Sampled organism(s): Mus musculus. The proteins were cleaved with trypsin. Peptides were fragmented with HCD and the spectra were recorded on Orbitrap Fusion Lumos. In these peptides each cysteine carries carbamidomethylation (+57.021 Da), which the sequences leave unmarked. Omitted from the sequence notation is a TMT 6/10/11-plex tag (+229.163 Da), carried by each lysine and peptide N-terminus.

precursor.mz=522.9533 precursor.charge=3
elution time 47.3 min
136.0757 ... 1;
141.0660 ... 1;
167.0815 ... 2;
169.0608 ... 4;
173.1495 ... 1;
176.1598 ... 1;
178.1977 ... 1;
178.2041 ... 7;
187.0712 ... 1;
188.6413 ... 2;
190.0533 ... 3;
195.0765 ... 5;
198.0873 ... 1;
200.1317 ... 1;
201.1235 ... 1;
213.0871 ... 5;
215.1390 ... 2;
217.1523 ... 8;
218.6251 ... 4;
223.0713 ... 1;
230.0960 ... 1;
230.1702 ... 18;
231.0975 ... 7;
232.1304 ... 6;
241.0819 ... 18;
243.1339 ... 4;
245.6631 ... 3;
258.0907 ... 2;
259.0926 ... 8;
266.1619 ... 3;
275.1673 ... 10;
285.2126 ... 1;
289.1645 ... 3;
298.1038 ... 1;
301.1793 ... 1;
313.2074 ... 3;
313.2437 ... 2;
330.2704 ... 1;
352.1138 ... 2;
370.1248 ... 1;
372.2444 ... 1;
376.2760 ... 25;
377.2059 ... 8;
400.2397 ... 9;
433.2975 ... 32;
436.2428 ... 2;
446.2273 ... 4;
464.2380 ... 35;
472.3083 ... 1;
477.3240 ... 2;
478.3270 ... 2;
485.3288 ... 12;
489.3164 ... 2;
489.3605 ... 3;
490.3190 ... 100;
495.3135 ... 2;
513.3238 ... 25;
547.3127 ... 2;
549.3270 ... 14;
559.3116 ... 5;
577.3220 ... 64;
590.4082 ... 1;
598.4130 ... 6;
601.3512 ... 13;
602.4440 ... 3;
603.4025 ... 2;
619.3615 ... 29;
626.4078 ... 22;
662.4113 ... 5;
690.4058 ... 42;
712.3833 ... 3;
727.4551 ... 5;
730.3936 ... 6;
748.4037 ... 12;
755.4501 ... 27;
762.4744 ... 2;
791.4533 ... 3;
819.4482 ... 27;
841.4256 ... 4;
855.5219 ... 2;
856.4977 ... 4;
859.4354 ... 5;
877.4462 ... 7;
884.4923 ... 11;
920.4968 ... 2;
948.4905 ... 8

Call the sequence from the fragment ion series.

For precursor m/z 522.9533 and charge 3+: neutral mass 1565.838 Da.

y ladder (C-terminus first), start = water + proton (19.018):
y1 376.2760: +357.2582 = K(+229.16)
y2 433.2975: +57.0215 = G
y3 490.3190: +57.0215 = G
y4 619.3615: +129.0425 = E
y5 748.4037: +129.0422 = E
y6 877.4462: +129.0425 = E
Intact peptide (MH+) less the final y ion: 689.40 = a gap, left open

For the b series, read from the N-terminus and start from a proton (1.007):
b1 377.2059: +376.1986 = M(+15.99) with the terminal +229.16
b2 464.2380: +87.0321 = S
b3 577.3220: +113.0840 = L/I
b4 690.4058: +113.0838 = L/I
b5 819.4482: +129.0424 = E
b6 948.4905: +129.0423 = E

For the matched peptide, M[+15.9949]SLIEEEGGK, the calculated mass is 1565.838 Da. Caveat: nothing in these steps tells L from I.

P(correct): 0.99
Labelled peaks: 169.0608 = internal EG-18; 187.0712 = internal EG; 188.6413 = y1^2+; 201.1235 = internal SL; 215.1390 = internal IE-28; 217.1523 = y2^2+; 230.1702 = whole tag; 231.0975 = internal EE-28; 241.0819 = internal EE-18; 243.1339 = internal IE; 245.6631 = y3^2+; 259.0926 = internal EE; 301.1793 = y4-18^2+; 376.2760 = y1; 377.2059 = b1; 400.2397 = b2-64; 433.2975 = y2; 436.2428 = a2; 446.2273 = b2-18; 464.2380 = b2; 472.3083 = y3-18; 490.3190 = y3; 513.3238 = b3-64; 549.3270 = a3; 559.3116 = b3-18; 577.3220 = b3; 601.3512 = y4-18; 619.3615 = y4; 626.4078 = b4-64; 662.4113 = a4; 690.4058 = b4; 730.3936 = y5-18; 748.4037 = y5; 755.4501 = b5-64; 791.4533 = a5; 819.4482 = b5; 859.4354 = y6-18; 877.4462 = y6; 884.4923 = b6-64; 920.4968 = a6; 948.4905 = b6